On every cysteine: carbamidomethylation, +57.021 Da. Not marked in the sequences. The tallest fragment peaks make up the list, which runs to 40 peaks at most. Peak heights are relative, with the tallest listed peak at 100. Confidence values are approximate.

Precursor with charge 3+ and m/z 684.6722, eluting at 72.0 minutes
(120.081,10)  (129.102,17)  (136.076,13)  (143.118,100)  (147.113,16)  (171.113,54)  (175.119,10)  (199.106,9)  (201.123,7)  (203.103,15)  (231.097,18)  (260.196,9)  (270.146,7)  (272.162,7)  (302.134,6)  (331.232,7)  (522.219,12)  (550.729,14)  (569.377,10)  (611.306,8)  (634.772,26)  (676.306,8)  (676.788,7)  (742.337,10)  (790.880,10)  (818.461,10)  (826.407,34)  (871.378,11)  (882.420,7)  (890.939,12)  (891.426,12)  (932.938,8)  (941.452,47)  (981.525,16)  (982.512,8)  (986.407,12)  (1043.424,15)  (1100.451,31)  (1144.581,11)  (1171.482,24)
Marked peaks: y1 = 147.11, y2 = 260.20, y3 = 331.23, y8 = 818.46, y9 = 981.53, y10 = 1144.58, y14²⁺ = 790.88, y15²⁺ = 826.41, y17²⁺ = 941.45, b2 = 171.11, b3 = 272.16, y1-H2O = 129.10, y16-NH3²⁺ = 882.42, y17-NH3²⁺ = 932.94, a2 = 143.12, internal VT = 201.12, internal TE-CO = 203.10, internal TE = 231.10, internal TEA = 302.13, immonium Y = 136.08
Call: AVTEAANNHYYTASIDALK [firm]
Modified residues: none | Elemental formula: C90H138N24O31 | Theoretical neutral mass: 2050.9960 Da | Share of listed intensity explained: 62% | Bond coverage: 10 of 18 | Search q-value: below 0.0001
Probably co-isolated: TPANDEMTGFMR, charge 2, m/z 685.30; its peaks: y1 = 175.12, b2 = 199.11, b3 = 270.15, y6 = 742.34, y7 = 871.38, y8 = 986.41, y9 = 1100.45, y10 = 1171.48

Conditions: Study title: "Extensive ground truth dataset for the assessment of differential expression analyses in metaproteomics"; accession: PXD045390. enzyme=trypsin. The mass spectrometer used was Orbitrap Exploris 480, with HCD as the fragmentation method.